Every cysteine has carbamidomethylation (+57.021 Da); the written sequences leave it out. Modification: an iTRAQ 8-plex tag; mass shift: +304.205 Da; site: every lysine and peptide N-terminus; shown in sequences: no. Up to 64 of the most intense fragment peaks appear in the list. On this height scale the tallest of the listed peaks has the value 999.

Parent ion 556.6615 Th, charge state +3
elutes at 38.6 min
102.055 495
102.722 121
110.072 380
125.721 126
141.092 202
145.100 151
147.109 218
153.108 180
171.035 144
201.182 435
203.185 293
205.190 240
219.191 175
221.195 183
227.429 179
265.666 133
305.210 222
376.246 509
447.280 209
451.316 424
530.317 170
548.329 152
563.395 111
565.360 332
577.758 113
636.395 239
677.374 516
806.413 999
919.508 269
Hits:
1. AATEELLANK | 99%
Formula: C59[13C]14H126N18[15N]2O23; Precursor error: -5.3 ppm; Explained intensity: 57%; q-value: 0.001; Order not fixed by the main ion series: none
Assigned peaks: 102.055 immonium E; 305.210 tag ion; 376.246 b1; 447.280 b2; 451.316 y1; 530.317 b3-H2O; 548.329 b3; 565.360 y2; 636.395 y3; 677.374 b4; 806.413 b5; 919.508 b6

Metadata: Sample from Capra hircus. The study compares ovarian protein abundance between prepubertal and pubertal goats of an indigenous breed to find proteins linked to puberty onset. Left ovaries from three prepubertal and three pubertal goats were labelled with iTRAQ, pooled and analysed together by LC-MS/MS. Recorded for this sample: strain: Anhui white goat; material: ovary; itraq mix: prepubertal and pubertal ovaries. Proteins were digested with trypsin. MS used: Q Exactive HF.